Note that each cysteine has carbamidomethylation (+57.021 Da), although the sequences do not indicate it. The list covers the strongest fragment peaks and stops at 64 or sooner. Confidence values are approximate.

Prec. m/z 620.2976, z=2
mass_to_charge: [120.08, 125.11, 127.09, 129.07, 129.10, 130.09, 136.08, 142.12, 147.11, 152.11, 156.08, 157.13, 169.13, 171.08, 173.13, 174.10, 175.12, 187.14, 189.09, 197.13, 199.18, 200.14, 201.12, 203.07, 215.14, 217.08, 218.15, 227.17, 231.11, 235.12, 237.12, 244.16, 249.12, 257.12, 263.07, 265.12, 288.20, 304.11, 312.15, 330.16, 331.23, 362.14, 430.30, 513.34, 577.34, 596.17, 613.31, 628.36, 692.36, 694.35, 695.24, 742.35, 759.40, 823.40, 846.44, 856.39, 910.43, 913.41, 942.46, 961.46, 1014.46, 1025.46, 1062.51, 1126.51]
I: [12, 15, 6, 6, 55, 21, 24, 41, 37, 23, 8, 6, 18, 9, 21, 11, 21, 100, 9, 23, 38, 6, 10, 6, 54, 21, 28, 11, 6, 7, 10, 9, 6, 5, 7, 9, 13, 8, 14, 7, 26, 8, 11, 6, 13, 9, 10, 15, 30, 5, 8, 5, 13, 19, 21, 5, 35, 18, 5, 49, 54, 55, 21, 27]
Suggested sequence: LTDSMDM[Oxidation]VLAK, probability 0.99
Mods: oxidation on M7; Formula: C51H90N12O19S2; Explained intensity: 62%; Precursor neutral mass: 1238.581 Da; Order taken from the database: none
Peak assignments:
m/z 187.14: a2
m/z 129.10: y1-18
m/z 1025.46: y9
m/z 215.14: b2
m/z 961.46: y9-64
m/z 147.11: y1
m/z 910.43: y8
m/z 692.36: y6
m/z 218.15: y2
m/z 1126.51: y10
m/z 331.23: y3
m/z 197.13: b2-18
m/z 846.44: y8-64
m/z 1062.51: y10-64
m/z 130.09: y1-17
m/z 217.08: internal TD
m/z 823.40: y7
m/z 628.36: y6-64
m/z 312.15: b3-18
m/z 577.34: y5
m/z 759.40: y7-64
m/z 430.30: y4
m/z 201.12: y2-17
m/z 189.09: internal TD-28
m/z 304.11: internal TDS
m/z 362.14: internal DM[Oxidation]V
m/z 263.07: internal DM[Oxidation]
m/z 203.07: internal DS
m/z 200.14: y2-18
m/z 513.34: y5-64
Likely interfering peptide: LITGNEYQFR (2+), giving y1 175.12, b2 227.17, y4 613.31, y5 742.35, y6 856.39, y7 913.41, y8 1014.46

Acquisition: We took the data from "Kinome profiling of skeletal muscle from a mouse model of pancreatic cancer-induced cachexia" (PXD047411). Sample from Mus musculus. The digestion used trypsin. The peptide ions were fragmented by HCD; the mass spectrometer was Q Exactive HF.